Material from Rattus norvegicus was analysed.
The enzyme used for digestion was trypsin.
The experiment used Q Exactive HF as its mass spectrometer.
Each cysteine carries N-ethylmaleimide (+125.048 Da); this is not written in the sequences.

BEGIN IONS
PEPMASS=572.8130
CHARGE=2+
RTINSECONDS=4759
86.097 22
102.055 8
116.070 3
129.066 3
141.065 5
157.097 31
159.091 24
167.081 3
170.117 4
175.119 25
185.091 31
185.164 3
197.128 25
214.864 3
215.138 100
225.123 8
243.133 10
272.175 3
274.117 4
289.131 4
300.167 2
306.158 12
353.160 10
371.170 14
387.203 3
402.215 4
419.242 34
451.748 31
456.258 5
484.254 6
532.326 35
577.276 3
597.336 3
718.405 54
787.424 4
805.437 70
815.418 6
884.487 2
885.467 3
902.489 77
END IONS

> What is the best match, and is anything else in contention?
{"ELPSWILMR": 0.99}

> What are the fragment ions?
86.097 -> immonium L/I | 102.055 -> a1 | 157.097 -> internal PS-CO | 159.091 -> immonium W | 167.081 -> internal PS-H2O | 175.119 -> y1 | 185.091 -> internal PS | 215.138 -> a2 | 225.123 -> b2-H2O | 243.133 -> b2 | 272.175 -> internal WI-CO | 274.117 -> internal SW | 289.131 -> y2-NH3 | 300.167 -> internal WI | 306.158 -> y2 | 353.160 -> internal PSW-H2O | 371.170 -> internal PSW | 387.203 -> internal SWI | 402.215 -> y3-NH3 | 419.242 -> y3 | 451.748 -> y7(2+) | 484.254 -> internal LPSW | 532.326 -> y4 | 597.336 -> internal PSWIL | 718.405 -> y5 | 787.424 -> y6-H2O | 805.437 -> y6 | 885.467 -> y7-NH3 | 902.489 -> y7

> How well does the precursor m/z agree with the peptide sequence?
m/z calculated: 572.8128. Resulting error: +0.3 ppm.

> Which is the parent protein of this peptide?
ATP synthase F(0) complex subunit f, mitochondrial (Atp5mf, D3ZAF6), residues 19 to 27 (not unique: other genes encoding it, 2).

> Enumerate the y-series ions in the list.
y1, y2, y3, y4, y5, y6 and y7.